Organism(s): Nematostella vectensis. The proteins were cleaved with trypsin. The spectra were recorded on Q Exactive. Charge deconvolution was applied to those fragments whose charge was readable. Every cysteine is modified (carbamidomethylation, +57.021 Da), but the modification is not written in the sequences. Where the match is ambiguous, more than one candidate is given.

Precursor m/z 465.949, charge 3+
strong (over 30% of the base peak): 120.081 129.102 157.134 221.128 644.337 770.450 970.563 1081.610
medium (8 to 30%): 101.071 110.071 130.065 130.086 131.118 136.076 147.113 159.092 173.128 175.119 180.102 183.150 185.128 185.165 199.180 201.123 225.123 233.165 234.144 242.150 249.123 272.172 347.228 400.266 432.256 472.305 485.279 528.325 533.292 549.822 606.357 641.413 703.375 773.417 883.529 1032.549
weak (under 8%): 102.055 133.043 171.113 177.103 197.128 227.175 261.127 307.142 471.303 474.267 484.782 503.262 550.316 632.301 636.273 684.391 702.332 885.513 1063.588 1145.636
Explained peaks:
- 175.119: y1
- 272.172: y2
- 400.266: y3
- 528.325: y4
- 641.413: y5
- 770.450: y6
- 883.529: y7
- 970.563: y8
- 549.822: y9(2+)
- 606.357: y10(2+)
- 185.128: b2
- 1081.610: y9-NH3
- 157.134: a2
- 101.071: Imm-Q
- 102.055: Imm-E
Ranking: {"ALIQSIELQKPR": "firm"}
Mods: none
Bonds covered: 10 of 11
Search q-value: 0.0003
Protein: CNH domain-containing protein (NEMVEDRAFT_v1g235773, A7SPM1)
Position in protein: 255-266
Protein's organism: Nematostella vectensis
Measured neutral mass: 1394.825 Da
Order not shown by the fragments: A1-L2